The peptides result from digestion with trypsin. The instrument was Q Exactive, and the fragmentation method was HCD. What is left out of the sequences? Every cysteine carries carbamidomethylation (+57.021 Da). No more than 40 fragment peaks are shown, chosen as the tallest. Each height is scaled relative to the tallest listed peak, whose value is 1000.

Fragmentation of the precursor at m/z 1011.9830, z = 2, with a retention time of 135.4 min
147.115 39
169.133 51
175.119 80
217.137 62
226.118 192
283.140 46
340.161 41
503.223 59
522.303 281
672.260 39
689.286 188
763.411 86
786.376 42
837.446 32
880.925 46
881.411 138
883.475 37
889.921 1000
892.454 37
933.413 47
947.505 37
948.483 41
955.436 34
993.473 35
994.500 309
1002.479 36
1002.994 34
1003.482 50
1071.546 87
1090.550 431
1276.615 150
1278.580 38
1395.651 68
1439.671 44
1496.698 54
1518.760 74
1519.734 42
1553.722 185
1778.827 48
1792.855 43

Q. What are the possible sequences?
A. {"LMPQGGYGEPTEGGFNQIK": 0.99}

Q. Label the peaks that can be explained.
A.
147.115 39 y1
169.133 51 n/a
175.119 80 n/a
217.137 62 a2
226.118 192 internal-PQ
283.140 46 internal-PQG
340.161 41 internal-PQGG
503.223 59 internal-PQGGY
522.303 281 n/a
672.260 39 n/a
689.286 188 n/a
763.411 86 y7
786.376 42 n/a
837.446 32 n/a
880.925 46 y17-H2O 2+
881.411 138 y17-NH3 2+
883.475 37 n/a
889.921 1000 y17 2+
892.454 37 y8
933.413 47 b9
947.505 37 n/a
948.483 41 n/a
955.436 34 y18 2+
993.473 35 n/a
994.500 309 n/a
1002.479 36 n/a
1002.994 34 n/a
1003.482 50 precursor-NH3 2+
1071.546 87 n/a
1090.550 431 y10
1276.615 150 y12
1278.580 38 n/a
1395.651 68 n/a
1439.671 44 y13
1496.698 54 y14
1518.760 74 n/a
1519.734 42 n/a
1553.722 185 y15
1778.827 48 y17
1792.855 43 n/a

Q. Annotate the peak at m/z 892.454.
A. That peak, m/z 892.454, is y8: the last 8 residues (EGGFNQIK), charge 1+.

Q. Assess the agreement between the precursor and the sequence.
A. Error in ppm: -0.1 (calculated m/z 1011.9831).